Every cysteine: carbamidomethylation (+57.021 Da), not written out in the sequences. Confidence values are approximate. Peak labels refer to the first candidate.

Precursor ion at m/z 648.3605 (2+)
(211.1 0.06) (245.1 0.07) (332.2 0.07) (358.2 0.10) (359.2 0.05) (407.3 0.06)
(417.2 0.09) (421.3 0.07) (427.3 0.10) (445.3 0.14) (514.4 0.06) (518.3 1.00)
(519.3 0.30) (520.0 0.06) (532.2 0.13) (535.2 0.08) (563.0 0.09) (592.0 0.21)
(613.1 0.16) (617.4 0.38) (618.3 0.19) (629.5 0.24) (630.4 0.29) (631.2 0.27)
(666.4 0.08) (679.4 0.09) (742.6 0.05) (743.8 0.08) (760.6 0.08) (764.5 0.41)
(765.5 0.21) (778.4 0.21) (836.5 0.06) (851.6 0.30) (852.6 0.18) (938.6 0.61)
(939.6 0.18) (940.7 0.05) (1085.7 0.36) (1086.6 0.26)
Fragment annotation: {"y3": 421.3, "y4": 518.3, "y5": 617.4, "y6": 764.5, "y7": 851.6, "y8": 938.6, "y9": 1085.7, "y10++": 592.0, "b2": 211.1, "b3": 358.2, "b4": 445.3, "b5": 532.2, "b6": 679.4, "b7": 778.4, "b4-H2O": 427.3, "b5-H2O": 514.4, "a4": 417.2, "y4 M+1": 519.3, "y5 M+1": 618.3, "y6 M+1": 765.5, "y7 M+1": 852.6, "y8 M+1": 939.6, "y9 M+1": 1086.6}
Best candidate: LPFSSFVPVFR (prob. 99%)
Modified residues: none
Bonds covered: 8 of 10
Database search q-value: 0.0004
Observed mass: 1294.706 Da
Residues whose order the peaks leave open: V9-R11

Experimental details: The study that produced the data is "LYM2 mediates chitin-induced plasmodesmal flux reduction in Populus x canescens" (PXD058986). The sample under study is from Populus tremula x Populus alba. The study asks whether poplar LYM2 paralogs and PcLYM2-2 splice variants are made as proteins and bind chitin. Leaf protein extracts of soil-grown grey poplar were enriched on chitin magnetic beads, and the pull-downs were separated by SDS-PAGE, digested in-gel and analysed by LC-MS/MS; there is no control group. The sample: strain: INRA 717-1B4; material: leaf; extract: chitin bead affinity pull-down, SDS-PAGE gel slice in-gel tryptic digest. Proteins were proteolysed with trypsin. Instrument for these spectra: LTQ Orbitrap Velos. MS2 resolution: low (0.5 m/z tolerance).